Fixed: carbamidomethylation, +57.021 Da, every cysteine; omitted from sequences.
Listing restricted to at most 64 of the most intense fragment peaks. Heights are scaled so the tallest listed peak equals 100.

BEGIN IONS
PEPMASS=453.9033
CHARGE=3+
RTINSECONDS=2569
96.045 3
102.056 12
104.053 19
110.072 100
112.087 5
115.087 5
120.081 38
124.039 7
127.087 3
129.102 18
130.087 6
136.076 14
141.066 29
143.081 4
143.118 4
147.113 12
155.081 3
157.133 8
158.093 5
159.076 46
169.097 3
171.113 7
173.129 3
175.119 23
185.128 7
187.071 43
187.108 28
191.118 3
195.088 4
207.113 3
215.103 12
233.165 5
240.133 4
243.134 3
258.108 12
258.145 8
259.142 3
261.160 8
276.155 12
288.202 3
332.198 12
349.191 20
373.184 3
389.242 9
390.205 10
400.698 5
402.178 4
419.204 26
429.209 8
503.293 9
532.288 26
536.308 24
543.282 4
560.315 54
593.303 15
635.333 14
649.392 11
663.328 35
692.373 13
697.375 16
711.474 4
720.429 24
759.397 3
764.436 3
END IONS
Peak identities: 104.05: immonium M, 110.07: immonium H, 112.09: immonium R-NH3, 120.08: immonium F, 143.12: int GI-CO, 158.09: y1-NH3, 171.11: int GI, 175.12: y1, 195.09: int HG, 259.14: y2-NH3, 349.19: y6 2+, 373.18: y3-NH3, 400.70: b6 2+, 402.18: b3-NH3, 419.20: b3, 429.21: b7 2+, 503.29: y4, 532.29: b4, 560.32: y5, 635.33: a5, 663.33: b5, 697.38: y6
Call: RFDLMHGINTR (0.99)
Precursor error: +0.2 ppm
Bonds covered: 6 of 10
Species: Myxococcus xanthus

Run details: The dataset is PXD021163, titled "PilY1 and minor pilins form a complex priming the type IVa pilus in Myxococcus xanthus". Taxonomy: Myxococcus xanthus DK 1622. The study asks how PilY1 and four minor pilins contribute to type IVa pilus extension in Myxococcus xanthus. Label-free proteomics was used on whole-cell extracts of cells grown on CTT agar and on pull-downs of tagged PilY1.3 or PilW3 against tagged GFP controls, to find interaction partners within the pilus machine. The proteins underwent trypsin digestion. Measured on Q Exactive.